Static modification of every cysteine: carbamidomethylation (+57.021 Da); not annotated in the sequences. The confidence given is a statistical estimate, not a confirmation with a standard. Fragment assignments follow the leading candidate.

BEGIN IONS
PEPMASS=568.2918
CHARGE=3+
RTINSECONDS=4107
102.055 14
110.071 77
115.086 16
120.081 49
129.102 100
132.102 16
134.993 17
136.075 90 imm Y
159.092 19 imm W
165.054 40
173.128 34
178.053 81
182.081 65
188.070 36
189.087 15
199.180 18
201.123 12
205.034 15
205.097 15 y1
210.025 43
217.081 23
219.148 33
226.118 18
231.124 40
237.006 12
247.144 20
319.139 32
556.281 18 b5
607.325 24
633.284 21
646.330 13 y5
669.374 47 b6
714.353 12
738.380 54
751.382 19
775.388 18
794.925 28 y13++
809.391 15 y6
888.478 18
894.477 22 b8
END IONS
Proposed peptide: NGLRDLPQYGQKQW
ID confidence: high
Competing matches: none in contention
Mods: none
Calculated mass: 1701.8587 Da
Matched intensity: 21%
Cleavages seen: 6 of 13
Organism: Homo sapiens

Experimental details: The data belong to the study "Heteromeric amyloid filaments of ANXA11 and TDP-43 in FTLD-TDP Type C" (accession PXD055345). Origin (species): Homo sapiens. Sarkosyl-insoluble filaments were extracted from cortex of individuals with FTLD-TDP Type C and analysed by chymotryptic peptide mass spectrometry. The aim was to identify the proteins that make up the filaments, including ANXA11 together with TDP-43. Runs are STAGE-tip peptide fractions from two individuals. Experimental condition: material: prefrontal cortex, sarkosyl-insoluble filament extract; clinical group: FTLD-TDP type C; extract: sarkosyl-insoluble, chymotrypsin digest; fraction: 4. The sample was digested using chymotrypsin. The spectra come from Q Exactive Plus, and fragmentation was by HCD.